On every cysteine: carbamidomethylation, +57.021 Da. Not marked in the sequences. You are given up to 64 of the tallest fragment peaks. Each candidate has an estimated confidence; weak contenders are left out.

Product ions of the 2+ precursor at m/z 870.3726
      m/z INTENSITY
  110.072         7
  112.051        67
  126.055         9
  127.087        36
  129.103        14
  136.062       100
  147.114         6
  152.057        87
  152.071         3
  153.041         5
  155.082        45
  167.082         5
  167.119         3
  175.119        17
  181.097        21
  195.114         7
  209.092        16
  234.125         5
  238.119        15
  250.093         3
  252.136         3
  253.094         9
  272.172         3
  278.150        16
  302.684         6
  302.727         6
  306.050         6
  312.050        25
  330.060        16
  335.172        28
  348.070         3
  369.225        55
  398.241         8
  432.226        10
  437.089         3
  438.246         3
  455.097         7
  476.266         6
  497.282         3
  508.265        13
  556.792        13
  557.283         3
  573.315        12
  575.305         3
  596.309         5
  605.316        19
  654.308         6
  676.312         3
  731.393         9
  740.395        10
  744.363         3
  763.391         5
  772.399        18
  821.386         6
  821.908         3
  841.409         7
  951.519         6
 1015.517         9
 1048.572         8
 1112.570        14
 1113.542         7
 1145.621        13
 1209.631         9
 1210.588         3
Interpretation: GPPT(ph)PPPPVM(ox)HS(ph)PPR - firm
Calculated monoisotopic mass: 1738.7303 Da; Error: +0.2 ppm; Intensity explained: 33%; Observed mass: 1738.731 Da
Fragment ions: y3 at 369.225, b2 at 155.082, a2 at 127.087, b4-H3PO4 at 335.172, y11-H3PO4++ at 605.316, y1 at 175.119, y10-H3PO4 at 1112.570, y9-H3PO4++ at 508.265, y10-H3PO4++ at 556.792, b5-H3PO4 at 432.226, y9-H3PO4 at 1015.517, y11-H3PO4 at 1209.631, imm H at 110.072, y11++ at 654.308, b3-H2O at 234.125, b3 at 252.136, y5-H3PO4 at 575.305, y2 at 272.172, y4-H3PO4 at 438.246

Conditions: Sample organism: Neurospora crassa. Sample conditions: strain: FGSC 2489; genotype: wild type; medium: Vogel's salts, pre-grown on 2% sucrose; treatment: D-xylose; dose: 2 mM; time: 2 minute; extract: IMAC phosphopeptide enrichment. Spectra were acquired on Q Exactive.